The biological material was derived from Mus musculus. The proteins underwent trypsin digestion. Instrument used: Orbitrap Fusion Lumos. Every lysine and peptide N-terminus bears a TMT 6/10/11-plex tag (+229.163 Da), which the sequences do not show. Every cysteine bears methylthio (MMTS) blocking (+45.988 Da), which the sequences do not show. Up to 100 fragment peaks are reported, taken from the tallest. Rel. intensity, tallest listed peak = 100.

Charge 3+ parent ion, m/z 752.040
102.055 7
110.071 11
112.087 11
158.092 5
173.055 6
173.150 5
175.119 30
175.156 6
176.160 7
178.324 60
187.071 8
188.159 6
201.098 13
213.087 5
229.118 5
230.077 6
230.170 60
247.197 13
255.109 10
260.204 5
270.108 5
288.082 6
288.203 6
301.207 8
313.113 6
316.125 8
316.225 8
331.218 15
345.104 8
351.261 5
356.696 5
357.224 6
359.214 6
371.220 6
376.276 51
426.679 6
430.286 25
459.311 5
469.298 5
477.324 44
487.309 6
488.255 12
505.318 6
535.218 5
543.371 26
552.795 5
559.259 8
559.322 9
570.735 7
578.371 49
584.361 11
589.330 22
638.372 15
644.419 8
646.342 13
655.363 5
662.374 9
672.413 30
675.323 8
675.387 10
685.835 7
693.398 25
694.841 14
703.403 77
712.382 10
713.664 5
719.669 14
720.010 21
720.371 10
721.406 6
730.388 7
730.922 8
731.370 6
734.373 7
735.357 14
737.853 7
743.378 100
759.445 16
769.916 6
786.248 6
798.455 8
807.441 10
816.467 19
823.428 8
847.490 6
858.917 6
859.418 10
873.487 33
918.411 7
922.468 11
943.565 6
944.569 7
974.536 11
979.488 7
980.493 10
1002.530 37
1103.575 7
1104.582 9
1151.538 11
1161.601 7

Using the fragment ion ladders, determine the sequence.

The precursor is at m/z 752.040, its charge is 3+, and its neutral mass is 2253.098 Da.

The y ions, taken from the C-terminus, build up from water plus a proton (19.018):
y1 376.276: +357.258 = K(+229.16)
y2 477.324: +101.048 = T
y3 578.371: +101.047 = T
y4 693.398: +115.027 = D
y5 807.441: +114.043 = N
y6 922.468: +115.027 = D
y7 979.488: +57.020 = G
y9 1151.538: +172.050 = maybe D + G; order not shown
Step from the last y ion to MH+: 1102.57 = an open gap

b ladder from the N-terminus, baseline proton = 1.007:
b1 331.218: +330.211 = T with the terminal +229.16
b2 430.286: +99.068 = V
b3 543.371: +113.085 = L/I
b4 672.413: +129.042 = E
b5 759.445: +87.032 = S
b6 816.467: +57.022 = G
b7 873.487: +57.020 = G
b8 1002.530: +129.043 = E
b9 1103.575: +101.045 = T

That gives TVLESGGET<gap 172.050>GDNDTTK; these steps do not settle the rest. Leu and Ile weigh the same, so both are written L.

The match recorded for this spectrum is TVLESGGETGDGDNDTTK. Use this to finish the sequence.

GD weighs 172.048, for the gap of 172.050.
Peptide mass: 2253.101 Da (calculated).

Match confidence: 0.99
Fragment ions: 376.276 = y1; 477.324 = y2; 578.371 = y3; 693.398 = y4; 807.441 = y5; 922.468 = y6; 979.488 = y7; 1151.538 = y9; 331.218 = b1; 430.286 = b2; 543.371 = b3; 672.413 = b4; 759.445 = b5; 816.467 = b6; 873.487 = b7; 1002.530 = b8; 1103.575 = b9; 459.311 = y2-H2O; 675.387 = y4-H2O; 798.455 = b6-H2O; 644.419 = a4; 974.536 = a8; 230.077 = internal GDG; 288.082 = internal DGD; 345.104 = internal DND; 102.055 = imm E; 230.170 = cleaved tag; 1104.582 = b9 13C